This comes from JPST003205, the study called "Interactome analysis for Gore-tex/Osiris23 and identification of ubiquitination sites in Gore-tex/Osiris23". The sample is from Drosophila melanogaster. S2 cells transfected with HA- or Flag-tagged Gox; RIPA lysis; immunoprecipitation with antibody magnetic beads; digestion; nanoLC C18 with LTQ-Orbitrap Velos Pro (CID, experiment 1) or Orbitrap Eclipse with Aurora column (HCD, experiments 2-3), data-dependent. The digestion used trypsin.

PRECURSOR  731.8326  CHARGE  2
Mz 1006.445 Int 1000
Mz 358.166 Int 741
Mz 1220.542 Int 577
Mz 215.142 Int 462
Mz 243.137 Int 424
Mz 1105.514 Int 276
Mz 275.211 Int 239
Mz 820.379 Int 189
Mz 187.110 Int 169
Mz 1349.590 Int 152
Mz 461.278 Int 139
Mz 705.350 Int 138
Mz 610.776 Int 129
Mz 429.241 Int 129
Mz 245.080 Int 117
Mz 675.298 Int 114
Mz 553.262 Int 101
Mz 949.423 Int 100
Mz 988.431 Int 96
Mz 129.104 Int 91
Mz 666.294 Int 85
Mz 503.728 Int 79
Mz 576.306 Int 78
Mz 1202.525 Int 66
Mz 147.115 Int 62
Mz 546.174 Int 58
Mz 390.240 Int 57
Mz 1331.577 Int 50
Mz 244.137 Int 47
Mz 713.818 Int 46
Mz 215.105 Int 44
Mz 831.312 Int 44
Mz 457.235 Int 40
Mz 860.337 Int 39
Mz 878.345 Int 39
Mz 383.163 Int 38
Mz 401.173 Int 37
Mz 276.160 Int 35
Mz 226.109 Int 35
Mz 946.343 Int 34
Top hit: IEDVGEDEDADKK - 0.99
Calculated monoisotopic mass: 1461.6471 Da | Precursor mass error: +2.4 ppm | Explained intensity: 94% | Bond coverage: 12 of 12 | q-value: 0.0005 | Organism: Drosophila melanogaster | Neutral mass: 1461.651 Da
Explained peaks: [(129.104, "y1-18"), (147.115, "y1"), (187.110, "internal DV-28"), (215.105, "internal DV"), (215.142, "a2"), (243.137, "b2"), (245.080, "internal ED"), (275.211, "y2"), (358.166, "b3"), (390.240, "y3"), (401.173, "internal EDVG"), (429.241, "a4"), (457.235, "b4"), (461.278, "y4"), (503.728, "y9(2+)"), (553.262, "y10(2+)"), (576.306, "y5"), (610.776, "y11(2+)"), (666.294, "y12-18(2+)"), (675.298, "y12(2+)"), (705.350, "y6"), (820.379, "y7"), (949.423, "y8"), (988.431, "y9-18"), (1006.445, "y9"), (1105.514, "y10"), (1202.525, "y11-18"), (1220.542, "y11"), (1331.577, "y12-18"), (1349.590, "y12")]